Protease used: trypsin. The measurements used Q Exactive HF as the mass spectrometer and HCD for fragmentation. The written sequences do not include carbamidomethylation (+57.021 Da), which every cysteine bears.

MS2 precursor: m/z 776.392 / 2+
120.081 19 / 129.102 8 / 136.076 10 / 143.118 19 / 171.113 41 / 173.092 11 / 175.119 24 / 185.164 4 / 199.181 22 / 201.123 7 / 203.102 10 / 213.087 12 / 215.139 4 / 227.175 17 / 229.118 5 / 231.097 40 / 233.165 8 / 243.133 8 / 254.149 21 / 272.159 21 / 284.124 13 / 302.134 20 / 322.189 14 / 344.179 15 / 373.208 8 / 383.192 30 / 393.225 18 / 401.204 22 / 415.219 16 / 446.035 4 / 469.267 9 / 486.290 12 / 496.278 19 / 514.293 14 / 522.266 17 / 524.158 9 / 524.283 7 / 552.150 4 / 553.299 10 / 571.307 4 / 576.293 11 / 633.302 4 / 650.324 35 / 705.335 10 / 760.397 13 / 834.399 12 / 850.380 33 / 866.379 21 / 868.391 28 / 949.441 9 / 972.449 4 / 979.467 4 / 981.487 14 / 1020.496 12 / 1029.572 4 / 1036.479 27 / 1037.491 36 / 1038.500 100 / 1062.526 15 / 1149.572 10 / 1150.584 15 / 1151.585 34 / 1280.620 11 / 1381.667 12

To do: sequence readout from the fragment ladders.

With a charge of 2+, the precursor at m/z 776.392 amounts to 1550.769 Da as a neutral molecule.

y ladder (C-terminus first), start = water + proton (19.018):
y1 175.119: +156.101 = R
y2 322.189: +147.070 = F
y3 393.225: +71.036 = A
y4 522.266: +129.041 = E
y5 650.324: +128.058 = Q
y? 868.391: +218.067 = a mass that would fit A + M(+15.99), or M + S
y? 981.487: +113.096 = L/I
y? 1038.500: +57.013 = G
y? 1151.585: +113.085 = L/I
y? 1280.620: +129.035 = E
y? 1381.667: +101.047 = T
Gap from the last y ion to MH+: 170.11 = a mass that would fit A + V, or G + L/I

b series read N-terminus first; origin at a proton (1.007):
b2 171.113: +170.106 = a mass that would fit A + V, or G + L/I
b3 272.159: +101.046 = T
b4 401.204: +129.045 = E
b5 514.293: +113.089 = L/I
b6 571.307: +57.014 = G

Reading, N- to C-terminus: [170.106 Da]TELGL[218.067 Da]QEAFR (unresolved stretches are given as masses). L is written for L/I.

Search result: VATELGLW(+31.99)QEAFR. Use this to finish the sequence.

170.106 = VA (calculated 170.106)
218.067 = W(+31.99) (calculated 218.069)
Peptide mass: 1550.773 Da (calculated).

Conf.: very likely
Annotation: immonium F at 120.081, a2 at 143.118, b2 at 171.113, internal AT at 173.092, y1 at 175.119, internal TE-CO at 203.102, internal TE-H2O at 213.087, internal EL-CO at 215.139, internal TE at 231.097, internal EL at 243.133, b3-H2O at 254.149, b3 at 272.159, internal ATE-H2O at 284.124, internal ATE at 302.134, y2 at 322.189, internal TEL at 344.179, a4 at 373.208, b4-H2O at 383.192, y3 at 393.225, b4 at 401.204, internal ATEL at 415.219, a5 at 486.290, b5-H2O at 496.278, b5 at 514.293, y4 at 522.266, b6-H2O at 553.299, b6 at 571.307, y9 2+ at 576.293, y5-NH3 at 633.302, y5 at 650.324, y6-H2O at 850.380, y6 at 868.391, y7 at 981.487, y8-H2O at 1020.496, y8 at 1038.500, y9 at 1151.585, y10 at 1280.620, y11 at 1381.667